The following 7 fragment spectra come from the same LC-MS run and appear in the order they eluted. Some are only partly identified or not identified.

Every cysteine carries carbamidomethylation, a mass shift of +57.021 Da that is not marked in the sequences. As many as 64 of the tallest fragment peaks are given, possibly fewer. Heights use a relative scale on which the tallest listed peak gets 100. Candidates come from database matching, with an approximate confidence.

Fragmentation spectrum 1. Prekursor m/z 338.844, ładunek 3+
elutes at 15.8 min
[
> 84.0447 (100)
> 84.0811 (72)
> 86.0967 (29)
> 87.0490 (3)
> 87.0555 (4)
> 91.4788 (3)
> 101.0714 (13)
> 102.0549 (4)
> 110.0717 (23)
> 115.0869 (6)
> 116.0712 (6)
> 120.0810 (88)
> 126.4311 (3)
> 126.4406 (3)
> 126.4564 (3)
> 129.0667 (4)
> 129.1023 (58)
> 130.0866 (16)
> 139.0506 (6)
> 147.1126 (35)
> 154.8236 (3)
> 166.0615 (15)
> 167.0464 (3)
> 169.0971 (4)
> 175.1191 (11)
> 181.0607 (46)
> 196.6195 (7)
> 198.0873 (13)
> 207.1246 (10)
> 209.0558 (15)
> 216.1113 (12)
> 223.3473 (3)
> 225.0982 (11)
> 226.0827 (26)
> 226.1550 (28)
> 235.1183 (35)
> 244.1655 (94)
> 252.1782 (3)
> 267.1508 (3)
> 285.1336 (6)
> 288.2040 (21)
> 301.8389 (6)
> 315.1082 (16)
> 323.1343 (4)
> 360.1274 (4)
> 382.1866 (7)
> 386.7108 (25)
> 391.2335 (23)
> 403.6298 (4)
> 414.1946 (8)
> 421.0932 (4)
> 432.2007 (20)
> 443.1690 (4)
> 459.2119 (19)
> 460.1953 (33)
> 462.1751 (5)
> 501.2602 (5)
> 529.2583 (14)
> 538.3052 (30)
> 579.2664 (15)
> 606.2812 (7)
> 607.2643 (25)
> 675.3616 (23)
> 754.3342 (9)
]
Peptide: QNPHFFPK
Estimated confidence: 0.99
Mods: none | Elemental formula: C49H67N13O11 | Calculated monoisotopic mass: 1013.5083 Da | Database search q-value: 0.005 | Taxon: Sordaria macrospora | Termini: one end was not made by the enzyme
Peak labels: 84.0447 (immonium Q-NH3), 244.1655 (y2), 120.0810 (immonium F), 84.0811 (immonium K-NH3), 129.1023 (y1-H2O), 235.1183 (int(PH)), 147.1126 (y1), 460.1953 (b4-NH3), 538.3052 (y4), 226.1550 (y2-H2O), 226.0827 (b2-NH3), 607.2643 (b5-NH3), 386.7108 (y6^2), 675.3616 (y5), 110.0717 (immonium H), 391.2335 (y3), 432.2007 (int(HFF)), 459.2119 (b4-H2O), 130.0866 (y1-NH3), 529.2583 (int(PHFF)), 101.0714 (a1), 225.0982 (b2-H2O), 207.1246 (int(PH-CO)), 754.3342 (b6-NH3), 382.1866 (int(PHF)), 606.2812 (b5-H2O), 285.1336 (int(HF)), 87.0555 (immonium N), 323.1343 (b3-NH3)

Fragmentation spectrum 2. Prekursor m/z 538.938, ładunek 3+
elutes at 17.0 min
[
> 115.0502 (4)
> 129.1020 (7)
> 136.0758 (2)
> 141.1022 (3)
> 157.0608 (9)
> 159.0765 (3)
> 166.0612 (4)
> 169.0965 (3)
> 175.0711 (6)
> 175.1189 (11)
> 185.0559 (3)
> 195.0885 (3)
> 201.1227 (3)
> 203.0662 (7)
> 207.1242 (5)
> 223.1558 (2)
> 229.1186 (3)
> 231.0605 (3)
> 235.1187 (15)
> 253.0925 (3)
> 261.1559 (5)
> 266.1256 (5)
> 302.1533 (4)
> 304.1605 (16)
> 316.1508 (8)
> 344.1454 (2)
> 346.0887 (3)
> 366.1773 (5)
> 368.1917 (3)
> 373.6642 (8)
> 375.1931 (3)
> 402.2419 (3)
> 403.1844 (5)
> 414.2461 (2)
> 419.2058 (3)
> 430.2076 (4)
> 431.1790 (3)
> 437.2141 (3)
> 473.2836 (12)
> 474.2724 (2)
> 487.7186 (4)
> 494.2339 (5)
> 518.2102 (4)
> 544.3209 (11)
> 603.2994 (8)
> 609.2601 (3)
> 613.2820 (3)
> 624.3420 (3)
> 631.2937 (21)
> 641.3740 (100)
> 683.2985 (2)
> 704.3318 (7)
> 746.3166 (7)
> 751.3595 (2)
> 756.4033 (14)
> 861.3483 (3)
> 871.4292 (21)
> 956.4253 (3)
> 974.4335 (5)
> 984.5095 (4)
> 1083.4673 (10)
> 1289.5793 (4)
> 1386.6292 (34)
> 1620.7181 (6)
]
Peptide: IDHAGHIN(deam)DPAAQVR
Estimated confidence: 0.99
Mods: deamidation on N8 | Elemental formula: C68H107N23O23 | Calculated monoisotopic mass: 1613.7910 Da | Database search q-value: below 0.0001 | Taxon: Sordaria macrospora
Peak labels: 641.3740 (y6), 631.2937 (b6), 871.4292 (y8), 756.4033 (y7), 473.2836 (y4), 544.3209 (y5), 175.1189 (y1), 316.1508 (b6^2), 603.2994 (a6), 203.0662 (int(N(deam)D-CO)), 403.1844 (int(HAGH)), 366.1773 (b3), 974.4335 (b9), 266.1256 (int(HAG)), 494.2339 (b5), 430.2076 (b8^2), 487.7186 (b9^2), 984.5095 (y9), 419.2058 (b4-H2O), 402.2419 (y3), 201.1227 (a2), 624.3420 (y6-NH3), 195.0885 (int(GH)), 229.1186 (b2), 253.0925 (int(DH)), 231.0605 (int(N(deam)D)), 169.0965 (int(PA)), 956.4253 (b9-H2O), 613.2820 (b6-H2O), 368.1917 (int(PAAQ)), 141.1022 (int(PA-CO)), 437.2141 (b4), 344.1454 (int(IN(deam)D)), 751.3595 (y14^2)

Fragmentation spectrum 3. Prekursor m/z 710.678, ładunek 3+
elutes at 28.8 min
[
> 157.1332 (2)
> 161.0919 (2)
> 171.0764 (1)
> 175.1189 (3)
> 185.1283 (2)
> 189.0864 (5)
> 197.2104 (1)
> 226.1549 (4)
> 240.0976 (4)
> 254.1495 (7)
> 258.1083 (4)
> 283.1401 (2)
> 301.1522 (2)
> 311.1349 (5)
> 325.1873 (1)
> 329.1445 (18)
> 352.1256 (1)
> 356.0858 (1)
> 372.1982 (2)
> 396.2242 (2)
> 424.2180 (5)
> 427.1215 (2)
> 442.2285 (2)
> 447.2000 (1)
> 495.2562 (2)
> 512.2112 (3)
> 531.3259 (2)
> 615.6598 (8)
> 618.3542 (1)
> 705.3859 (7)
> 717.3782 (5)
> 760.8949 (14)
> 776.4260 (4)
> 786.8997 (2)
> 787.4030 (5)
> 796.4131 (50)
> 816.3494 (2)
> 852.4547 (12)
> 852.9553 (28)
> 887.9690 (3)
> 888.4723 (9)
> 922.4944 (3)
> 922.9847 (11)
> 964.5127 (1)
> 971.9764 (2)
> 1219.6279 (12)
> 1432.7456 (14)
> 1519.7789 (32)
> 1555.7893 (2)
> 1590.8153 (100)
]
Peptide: STS(ph)AIASGRPGTSTASSSVVAR
Estimated confidence: 0.95
Mods: phosphorylation on S3 | Elemental formula: C82H145N28O36P | Calculated monoisotopic mass: 2129.0114 Da | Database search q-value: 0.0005 | Taxon: Sordaria macrospora
Peak labels: 1590.8153 (y17), 1519.7789 (y16), 329.1445 (b4-H3PO4), 1432.7456 (y15), 1219.6279 (y13), 852.4547 (y18^2), 705.3859 (y7), 787.4030 (y17-NH3^2), 189.0864 (b2), 258.1083 (b3-H3PO4), 776.4260 (y8), 922.4944 (y20-H3PO4^2), 887.9690 (y19^2), 175.1189 (y1), 427.1215 (b4), 161.0919 (a2), 157.1332 (int(AI-CO)), 185.1283 (int(AI)), 531.3259 (y5), 786.8997 (y17-H2O^2), 372.1982 (int(ASGR)), 442.2285 (b5-H3PO4), 964.5127 (y10), 447.2000 (b9-H2O^2), 618.3542 (y6), 356.0858 (b3), 352.1256 (int(S(ph)AI)), 171.0764 (b2-H2O)

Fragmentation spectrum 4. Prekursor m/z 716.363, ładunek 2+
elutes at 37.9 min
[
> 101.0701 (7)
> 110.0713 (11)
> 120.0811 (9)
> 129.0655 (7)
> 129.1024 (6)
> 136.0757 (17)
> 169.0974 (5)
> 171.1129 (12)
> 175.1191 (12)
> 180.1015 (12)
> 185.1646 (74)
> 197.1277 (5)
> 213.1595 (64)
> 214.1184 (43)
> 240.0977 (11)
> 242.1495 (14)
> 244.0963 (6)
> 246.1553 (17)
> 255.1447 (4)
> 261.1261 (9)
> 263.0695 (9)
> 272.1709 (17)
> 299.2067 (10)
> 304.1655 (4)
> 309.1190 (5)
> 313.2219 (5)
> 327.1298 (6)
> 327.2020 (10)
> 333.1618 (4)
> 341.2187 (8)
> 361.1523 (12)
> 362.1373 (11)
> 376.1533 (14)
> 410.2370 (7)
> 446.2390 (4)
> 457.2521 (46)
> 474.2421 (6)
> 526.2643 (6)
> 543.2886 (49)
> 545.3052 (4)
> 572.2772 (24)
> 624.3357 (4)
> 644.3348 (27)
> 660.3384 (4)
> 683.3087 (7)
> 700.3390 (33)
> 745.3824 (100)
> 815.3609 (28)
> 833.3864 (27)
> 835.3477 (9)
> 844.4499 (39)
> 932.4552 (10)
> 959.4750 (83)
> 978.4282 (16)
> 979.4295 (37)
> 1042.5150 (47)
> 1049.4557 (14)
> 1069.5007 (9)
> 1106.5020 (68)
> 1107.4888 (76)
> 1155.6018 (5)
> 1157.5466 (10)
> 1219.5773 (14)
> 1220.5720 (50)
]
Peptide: VILGAYDQN(deam)GQPR
Estimated confidence: 0.99
Mods: deamidation on N9 | Elemental formula: C62H98N18O21 | Calculated monoisotopic mass: 1430.7154 Da | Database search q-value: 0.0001 | Taxon: Sordaria macrospora
Peak labels: 185.1646 (a2), 1106.5020 (y10), 213.1595 (b2), 457.2521 (y4), 700.3390 (y6), 815.3609 (y7), 572.2772 (y5), 136.0757 (immonium Y), 272.1709 (y2), 978.4282 (y8), 1219.5773 (y11), 242.1495 (int(LGA)), 1049.4557 (y9), 175.1191 (y1), 101.0701 (immonium Q), 683.3087 (y6-NH3), 255.1447 (y2-NH3)

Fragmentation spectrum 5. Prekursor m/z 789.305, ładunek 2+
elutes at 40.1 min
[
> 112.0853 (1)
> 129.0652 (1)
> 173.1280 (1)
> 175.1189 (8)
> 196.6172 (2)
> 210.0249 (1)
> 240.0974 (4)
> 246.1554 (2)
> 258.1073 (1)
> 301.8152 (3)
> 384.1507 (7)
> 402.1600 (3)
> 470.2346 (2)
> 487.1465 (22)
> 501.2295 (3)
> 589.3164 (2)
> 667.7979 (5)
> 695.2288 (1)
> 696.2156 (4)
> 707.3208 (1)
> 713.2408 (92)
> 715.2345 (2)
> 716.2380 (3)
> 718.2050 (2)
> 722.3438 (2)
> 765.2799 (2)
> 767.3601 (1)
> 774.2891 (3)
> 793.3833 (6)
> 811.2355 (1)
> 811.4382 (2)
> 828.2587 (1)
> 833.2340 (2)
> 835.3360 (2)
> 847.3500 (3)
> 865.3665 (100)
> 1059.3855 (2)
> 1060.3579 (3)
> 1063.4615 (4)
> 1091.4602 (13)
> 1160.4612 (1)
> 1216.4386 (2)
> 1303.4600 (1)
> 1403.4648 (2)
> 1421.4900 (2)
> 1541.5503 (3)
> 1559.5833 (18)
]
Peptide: unassigned

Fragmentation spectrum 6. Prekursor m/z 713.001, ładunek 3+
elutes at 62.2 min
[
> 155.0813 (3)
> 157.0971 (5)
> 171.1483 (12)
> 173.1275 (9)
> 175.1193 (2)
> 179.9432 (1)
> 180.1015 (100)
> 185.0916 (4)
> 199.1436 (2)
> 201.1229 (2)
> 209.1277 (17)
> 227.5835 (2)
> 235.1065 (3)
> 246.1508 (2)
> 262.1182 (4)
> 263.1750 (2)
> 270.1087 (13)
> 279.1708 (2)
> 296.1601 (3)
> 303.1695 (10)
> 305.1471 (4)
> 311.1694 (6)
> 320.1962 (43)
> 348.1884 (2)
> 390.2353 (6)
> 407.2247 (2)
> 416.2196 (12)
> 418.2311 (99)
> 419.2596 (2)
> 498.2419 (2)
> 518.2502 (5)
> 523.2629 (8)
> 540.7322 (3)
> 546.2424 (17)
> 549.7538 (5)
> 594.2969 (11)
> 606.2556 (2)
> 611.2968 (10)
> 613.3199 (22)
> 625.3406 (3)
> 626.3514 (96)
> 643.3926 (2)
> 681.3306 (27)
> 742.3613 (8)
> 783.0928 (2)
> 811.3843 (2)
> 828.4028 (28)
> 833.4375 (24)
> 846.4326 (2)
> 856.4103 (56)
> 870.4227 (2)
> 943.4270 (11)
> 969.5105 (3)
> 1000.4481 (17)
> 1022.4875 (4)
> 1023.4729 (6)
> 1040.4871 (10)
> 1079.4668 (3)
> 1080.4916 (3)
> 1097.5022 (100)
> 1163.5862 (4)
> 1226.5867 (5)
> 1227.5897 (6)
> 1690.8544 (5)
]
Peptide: FNFHPVNPSPGDFSAAW(kyn)SR
Estimated confidence: 0.85
Mods: oxidation to kynurenine on W17 | Elemental formula: C98H133N27O28 | Calculated monoisotopic mass: 2135.9813 Da | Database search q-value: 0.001 | Taxon: Sordaria macrospora
Peak labels: 1097.5022 (y10), 856.4103 (b7), 828.4028 (y7), 681.3306 (y6), 1000.4481 (y9), 546.2424 (b4), 270.1087 (int(PGD)), 594.2969 (y5), 943.4270 (y8), 1040.4871 (b9), 742.3613 (b6), 523.2629 (y4), 1023.4729 (b9-NH3), 311.1694 (int(PVN)), 518.2502 (a4), 262.1182 (b2), 1022.4875 (b9-H2O), 175.1193 (y1)

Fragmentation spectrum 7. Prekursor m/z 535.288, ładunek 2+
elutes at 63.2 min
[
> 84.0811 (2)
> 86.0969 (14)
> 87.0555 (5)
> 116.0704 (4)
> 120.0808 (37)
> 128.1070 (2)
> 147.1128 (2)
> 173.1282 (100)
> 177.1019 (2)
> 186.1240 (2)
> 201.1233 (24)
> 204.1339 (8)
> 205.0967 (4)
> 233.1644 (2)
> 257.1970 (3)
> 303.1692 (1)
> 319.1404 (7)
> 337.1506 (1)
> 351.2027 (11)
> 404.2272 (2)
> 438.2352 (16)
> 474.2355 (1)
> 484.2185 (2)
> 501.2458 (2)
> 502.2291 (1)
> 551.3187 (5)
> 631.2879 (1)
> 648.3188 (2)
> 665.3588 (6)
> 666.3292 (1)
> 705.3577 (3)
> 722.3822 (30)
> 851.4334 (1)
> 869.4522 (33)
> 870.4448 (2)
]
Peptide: SLFGNLSFGK
Estimated confidence: 0.99
Mods: none | Elemental formula: C50H76N12O14 | Calculated monoisotopic mass: 1068.5604 Da | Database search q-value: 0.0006 | Taxon: Sordaria macrospora | Termini: one end was not made by the enzyme
Peak labels: 173.1282 (a2), 120.0808 (immonium F), 869.4522 (y8), 722.3822 (y7), 201.1233 (b2), 438.2352 (y4), 86.0969 (immonium L/I), 351.2027 (y3), 204.1339 (y2), 319.1404 (int(FGN)), 665.3588 (y6), 87.0555 (immonium N), 551.3187 (y5), 205.0967 (int(FG)), 705.3577 (y7-NH3), 147.1128 (y1), 501.2458 (b5-H2O), 177.1019 (int(FG-CO)), 186.1240 (y2-H2O), 84.0811 (immonium K-NH3), 502.2291 (b5-NH3), 851.4334 (y8-H2O)

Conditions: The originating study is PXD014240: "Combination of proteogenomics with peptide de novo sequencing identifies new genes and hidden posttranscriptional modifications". The sample originates from Sordaria macrospora. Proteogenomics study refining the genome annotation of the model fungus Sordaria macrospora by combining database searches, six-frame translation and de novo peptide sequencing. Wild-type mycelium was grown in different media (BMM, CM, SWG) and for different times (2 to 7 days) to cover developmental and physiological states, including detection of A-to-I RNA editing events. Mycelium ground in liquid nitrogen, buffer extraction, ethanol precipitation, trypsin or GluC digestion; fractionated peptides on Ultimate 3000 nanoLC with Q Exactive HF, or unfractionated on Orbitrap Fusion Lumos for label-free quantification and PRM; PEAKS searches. Sample conditions: strain: R19027 (wild type); genotype: wild type; genome: PRJNA391581; material: mycelium; time: 7 days; medium: BMM liquid medium; method: trypsin digestion, pH 8. The proteins had been digested by trypsin.